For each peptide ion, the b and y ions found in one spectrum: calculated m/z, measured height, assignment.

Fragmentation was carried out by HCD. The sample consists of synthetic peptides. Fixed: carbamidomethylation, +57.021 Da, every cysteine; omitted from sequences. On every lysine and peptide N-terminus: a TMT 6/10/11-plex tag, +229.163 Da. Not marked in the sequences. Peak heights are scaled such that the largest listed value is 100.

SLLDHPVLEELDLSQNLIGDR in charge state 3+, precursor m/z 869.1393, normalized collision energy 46
(175.1190 | 21) [y1]
(317.2022 | 14) [b1]
(347.1674 | 5) [y3]
(398.2318 | 27) [b5^2]
(430.2863 | 17) [b2]
(446.7581 | 6) [b6^2]
(460.2514 | 2) [y4]
(496.2923 | 4) [b7^2]
(543.3704 | 13) [b3]
(573.3355 | 3) [y5]
(617.3557 | 2) [b9^2]
(658.3973 | 100) [b4]
(687.3784 | 2) [y6]
(795.4562 | 20) [b5]
(815.4370 | 2) [y7]
(902.4690 | 4) [y8]
(1015.5531 | 9) [y9]
(1130.5801 | 3) [y10]
(1243.6641 | 1) [y11]

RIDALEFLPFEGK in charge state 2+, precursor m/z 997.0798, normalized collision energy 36
(376.2757 | 30) [y1]
(386.2713 | 12) [b1]
(433.2972 | 38) [y2]
(562.3398 | 18) [y3]
(614.3823 | 41) [b3]
(806.4610 | 100) [y5]
(919.5450 | 20) [y6]
(927.5461 | 17) [b6]
(1066.6134 | 13) [y7]
(1187.6986 | 19) [b8]
(1195.6560 | 4) [y8]
(1379.7772 | 14) [y10]
(1560.8623 | 13) [b11]

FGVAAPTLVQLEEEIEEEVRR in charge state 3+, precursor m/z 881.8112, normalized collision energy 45
(175.1190 | 39) [y1]
(215.6479 | 3) [y3^2]
(280.1692 | 2) [y4^2]
(331.2201 | 1) [y2]
(344.6905 | 2) [y5^2]
(377.2386 | 13) [b1]
(430.2885 | 4) [y3]
(434.2601 | 25) [b2]
(465.7538 | 2) [y7^2]
(530.2751 | 1) [y8^2]
(533.3285 | 47) [b3]
(559.3311 | 2) [y4]
(594.7964 | 1) [y9^2]
(604.3656 | 85) [b4]
(675.4027 | 100) [b5]
(688.3737 | 2) [y5]
(772.4555 | 3) [b6]
(817.4163 | 2) [y6]
(873.5032 | 30) [b7]
(930.5003 | 2) [y7]
(986.5872 | 10) [b8]
(1059.5430 | 1) [y8]
(1085.6556 | 3) [b9]
(1188.5854 | 1) [y9]

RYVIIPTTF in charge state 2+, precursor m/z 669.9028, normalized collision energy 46
(166.0863 | 36) [y1]
(267.1339 | 20) [y2]
(368.1816 | 2) [y3]
(381.2472 | 36) [b4^2]
(386.2713 | 41) [b1]
(437.7892 | 15) [b5^2]
(465.2344 | 4) [y4]
(486.3156 | 4) [b6^2]
(549.3347 | 23) [b2]
(648.4031 | 89) [b3]
(761.4871 | 100) [b4]
(874.5712 | 22) [b5]

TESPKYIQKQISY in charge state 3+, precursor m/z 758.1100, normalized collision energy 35
(182.0812 | 8) [y1]
(269.1132 | 19) [y2]
(331.2179 | 64) [b1]
(460.2605 | 100) [b2]
(501.3052 | 78) [b5^2]
(547.2925 | 73) [b3]
(582.8369 | 100) [b6^2]
(639.3789 | 61) [b7^2]
(703.4082 | 61) [b8^2]
(863.5188 | 37) [y10^2]
(867.5137 | 90) [y5]
(882.0372 | 10) [b9^2]
(907.0349 | 42) [y11^2]
(946.0665 | 17) [b10^2]
(971.5562 | 14) [y12^2]
(995.5723 | 36) [y6]
(1001.6031 | 12) [b5]
(1108.6564 | 15) [y7]
(1271.7197 | 14) [y8]
(1277.7506 | 8) [b7]

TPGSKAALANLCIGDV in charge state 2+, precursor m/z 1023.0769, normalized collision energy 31
(233.1132 | 2) [y2]
(290.1347 | 1) [y3]
(331.2179 | 39) [b1]
(403.2187 | 4) [y4]
(485.2921 | 1) [b3]
(563.2494 | 8) [y5]
(592.8738 | 18) [b8^2]
(628.3923 | 20) [b9^2]
(676.3334 | 1) [y6]
(685.4138 | 44) [b10^2]
(741.9559 | 46) [b11^2]
(790.3763 | 1) [y7]
(821.9712 | 100) [b12^2]
(857.9716 | 7) [y15^2]
(861.4135 | 1) [y8]
(878.5132 | 43) [b13^2]
(907.0239 | 19) [b14^2]
(929.5820 | 4) [b5]
(964.5374 | 59) [b15^2]
(1000.6191 | 5) [b6]
(1071.6562 | 7) [b7]
(1184.7404 | 8) [b8]
(1255.7775 | 5) [b9]
(1369.8203 | 5) [b10]
(1482.9044 | 4) [b11]
(1714.9359 | 5) [y15]

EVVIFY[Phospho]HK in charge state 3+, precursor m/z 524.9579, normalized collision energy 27
(257.1710 | 93) [y2^2]
(359.2128 | 10) [b1]
(376.2757 | 88) [y1]
(378.6858 | 59) [y3^2]
(452.2200 | 80) [y4^2]
(458.2812 | 26) [b2]
(508.7620 | 25) [y5^2]
(513.3347 | 96) [y2]
(557.3496 | 79) [b3]
(599.2990 | 22) [b7^2]
(670.4337 | 100) [b4]
(756.3643 | 29) [y3]
(817.5021 | 52) [b5]
(903.4327 | 15) [y4]
(1060.5317 | 15) [b6]

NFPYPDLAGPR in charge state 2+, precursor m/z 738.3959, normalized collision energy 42
(175.1190 | 11) [y1]
(272.1717 | 9) [y2]
(329.1932 | 11) [y3]
(344.2131 | 100) [b1]
(400.2303 | 10) [y4]
(491.2816 | 47) [b2]
(513.3143 | 85) [y5]
(588.3343 | 6) [b3]
(628.3413 | 3) [y6]
(725.3940 | 11) [y7]
(751.3976 | 15) [b4]
(888.4574 | 3) [y8]
(963.4774 | 14) [b6]
(985.5101 | 17) [y9]
(1076.5614 | 1) [b7]
(1132.5786 | 5) [y10]

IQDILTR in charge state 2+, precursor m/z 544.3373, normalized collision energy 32
(175.1190 | 35) [y1]
(276.1666 | 4) [y2]
(343.2543 | 16) [b1]
(389.2507 | 3) [y3]
(471.3128 | 7) [b2]
(502.3347 | 82) [y4]
(586.3398 | 100) [b3]
(617.3617 | 5) [y5]
(699.4238 | 33) [b4]
(745.4203 | 20) [y6]
(812.5079 | 31) [b5]
(913.5556 | 17) [b6]

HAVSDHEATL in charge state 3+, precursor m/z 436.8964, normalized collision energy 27
(132.1019 | 39) [y1]
(184.1182 | 8) [b1^2]
(219.6367 | 12) [b2^2]
(233.1496 | 29) [y2]
(269.1710 | 9) [b3^2]
(367.2291 | 24) [b1]
(438.2662 | 37) [b2]
(438.7299 | 43) [b6^2]
(503.2512 | 100) [b7^2]
(538.7698 | 89) [b8^2]
(589.2936 | 27) [b9^2]
(739.3936 | 17) [b5]
(772.3472 | 9) [y7]

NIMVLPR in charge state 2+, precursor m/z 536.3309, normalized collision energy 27
(175.1190 | 63) [y1]
(272.1717 | 51) [y2]
(344.2131 | 68) [b1]
(385.2558 | 12) [y3]
(457.2972 | 42) [b2]
(484.3242 | 11) [y4]
(588.3377 | 60) [b3]
(615.3647 | 44) [y5]
(687.4061 | 74) [b4]
(728.4487 | 23) [y6]
(800.4902 | 100) [b5]
(897.5429 | 5) [b6]